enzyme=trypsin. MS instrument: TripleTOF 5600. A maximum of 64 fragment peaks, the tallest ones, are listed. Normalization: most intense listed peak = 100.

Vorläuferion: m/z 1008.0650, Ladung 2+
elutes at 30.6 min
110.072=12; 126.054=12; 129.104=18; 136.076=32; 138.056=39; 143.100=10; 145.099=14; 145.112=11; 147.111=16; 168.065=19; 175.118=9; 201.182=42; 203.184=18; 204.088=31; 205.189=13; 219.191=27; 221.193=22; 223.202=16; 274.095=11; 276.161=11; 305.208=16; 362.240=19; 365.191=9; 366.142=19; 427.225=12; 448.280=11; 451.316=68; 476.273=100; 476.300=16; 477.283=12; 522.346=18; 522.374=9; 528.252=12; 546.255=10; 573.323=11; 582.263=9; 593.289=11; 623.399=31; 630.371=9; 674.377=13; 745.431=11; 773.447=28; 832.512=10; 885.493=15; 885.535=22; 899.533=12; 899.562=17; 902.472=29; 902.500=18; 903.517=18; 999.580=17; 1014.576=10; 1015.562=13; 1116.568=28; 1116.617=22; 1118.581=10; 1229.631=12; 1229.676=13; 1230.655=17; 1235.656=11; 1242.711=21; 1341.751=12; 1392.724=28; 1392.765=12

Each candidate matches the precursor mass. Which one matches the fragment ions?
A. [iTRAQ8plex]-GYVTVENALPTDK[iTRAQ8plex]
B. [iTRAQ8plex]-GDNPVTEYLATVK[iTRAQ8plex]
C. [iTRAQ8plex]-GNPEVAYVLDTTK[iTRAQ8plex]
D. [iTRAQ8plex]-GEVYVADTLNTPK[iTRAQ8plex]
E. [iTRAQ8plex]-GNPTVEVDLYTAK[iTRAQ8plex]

The answer is E.

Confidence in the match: very high
What each peak is: 136.076 = Y immonium; 362.240 = b1; 448.280 = a2; 451.316 = y1; 476.273 = b2; 522.346 = y2; 573.323 = b3; 623.399 = y3; 674.377 = b4; 773.447 = b5; 899.562 = y5; 902.500 = b6; 1014.576 = y6; 1116.568 = b8; 1229.676 = b9; 1242.711 = y8; 1341.751 = y9; 1392.724 = b10